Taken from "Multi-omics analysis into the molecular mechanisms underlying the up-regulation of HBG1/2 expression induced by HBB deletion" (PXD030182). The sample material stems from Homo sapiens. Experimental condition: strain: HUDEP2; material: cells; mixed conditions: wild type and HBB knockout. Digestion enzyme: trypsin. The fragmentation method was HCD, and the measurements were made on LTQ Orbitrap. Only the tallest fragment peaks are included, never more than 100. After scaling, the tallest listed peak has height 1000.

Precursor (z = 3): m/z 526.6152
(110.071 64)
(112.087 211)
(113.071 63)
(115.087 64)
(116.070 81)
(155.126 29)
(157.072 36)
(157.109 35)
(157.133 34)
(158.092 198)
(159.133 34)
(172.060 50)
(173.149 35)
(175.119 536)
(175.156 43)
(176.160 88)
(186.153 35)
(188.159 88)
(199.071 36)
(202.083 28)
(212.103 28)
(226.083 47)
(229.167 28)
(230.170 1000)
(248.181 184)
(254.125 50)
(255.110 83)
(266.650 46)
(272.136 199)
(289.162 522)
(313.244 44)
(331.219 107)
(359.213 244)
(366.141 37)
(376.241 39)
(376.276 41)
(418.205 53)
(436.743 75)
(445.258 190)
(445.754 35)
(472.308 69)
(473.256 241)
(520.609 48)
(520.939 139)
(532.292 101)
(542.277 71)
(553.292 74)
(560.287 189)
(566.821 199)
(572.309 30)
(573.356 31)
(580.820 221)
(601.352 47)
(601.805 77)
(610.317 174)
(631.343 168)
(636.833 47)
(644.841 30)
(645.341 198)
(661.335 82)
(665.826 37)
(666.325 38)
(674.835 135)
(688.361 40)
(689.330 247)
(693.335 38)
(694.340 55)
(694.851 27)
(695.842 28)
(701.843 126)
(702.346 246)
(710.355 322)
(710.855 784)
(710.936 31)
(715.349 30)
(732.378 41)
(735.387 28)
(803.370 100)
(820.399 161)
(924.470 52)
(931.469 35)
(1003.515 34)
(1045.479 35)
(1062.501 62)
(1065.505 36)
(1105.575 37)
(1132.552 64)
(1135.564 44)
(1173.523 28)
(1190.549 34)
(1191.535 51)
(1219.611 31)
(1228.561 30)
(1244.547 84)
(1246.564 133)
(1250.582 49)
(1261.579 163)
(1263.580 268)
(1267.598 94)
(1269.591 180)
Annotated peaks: 112.087 imm(R-NH3) | 157.109 y1-H2O | 158.092 y1-NH3 | 175.119 y1 | 230.170 intact tag | 272.136 y2-NH3 | 289.162 y2 | 331.219 a1 | 359.213 b1 | 418.205 y3 | 436.743 y5-NH3^2 | 445.258 y5^2 | 473.256 b2 | 520.609 p-H2O^3 | 520.939 p-NH3^3 | 532.292 a3 | 542.277 b3-H2O | 553.292 y7^2 | 560.287 b3 | 572.309 b6-NH3^2 | 580.820 b6^2 | 601.352 int. ENK(tmt) | 601.805 y8-NH3^2 | 610.317 y8^2 | 636.833 b7-NH3^2 | 645.341 b7^2 | 661.335 a4 | 689.330 b4 | 803.370 b5 | 1105.575 y7
Candidate: (tmt)-ENSENK(tmt)ENR
Reliability: secure, 99%
Modified residues: a TMT 6/10/11-plex tag on the N-terminus and a TMT 6/10/11-plex tag on K6
Precursor mass error: +1.7 ppm
Share of listed intensity explained: 49%
Bonds covered: 8 of 8
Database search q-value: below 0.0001
Neutral mass: 1576.824 Da
Order not shown by the fragments: none